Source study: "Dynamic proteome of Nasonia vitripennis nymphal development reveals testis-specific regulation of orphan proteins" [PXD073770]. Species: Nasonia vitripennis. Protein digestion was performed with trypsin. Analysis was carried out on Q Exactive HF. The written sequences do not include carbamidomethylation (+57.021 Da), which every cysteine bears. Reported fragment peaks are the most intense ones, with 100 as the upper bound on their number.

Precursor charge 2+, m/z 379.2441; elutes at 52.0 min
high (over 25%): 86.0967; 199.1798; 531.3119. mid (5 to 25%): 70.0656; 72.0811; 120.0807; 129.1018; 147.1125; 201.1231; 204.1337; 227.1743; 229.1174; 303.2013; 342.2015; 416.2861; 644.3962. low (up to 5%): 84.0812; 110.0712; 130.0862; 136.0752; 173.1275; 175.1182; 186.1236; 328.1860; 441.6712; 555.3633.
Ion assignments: 147.1125 is y1 +K, 204.1337 is y2 +G, 303.2013 is y3 +V, 416.2861 is y4 +L, 531.3119 is y5 +D, 644.3962 is y6 +L, 227.1743 is b2 +LL, 342.2015 is b3 +D, 129.1018 is y1-18, 130.0862 is y1-17, 186.1236 is y2-18, 199.1798 is a2, 201.1231 is LD-28 internal, 229.1174 is LD internal, 328.1860 is DLV internal, 72.0811 is V immonium, 84.0812 is K-17 immonium, 86.0967 is L/I immonium
Putative IDs:
#1 LLDLVGK 0.70
#2 LIDLVGK 0.30
Mass alone cannot separate the I and L versions.
Observed mass: 756.474 Da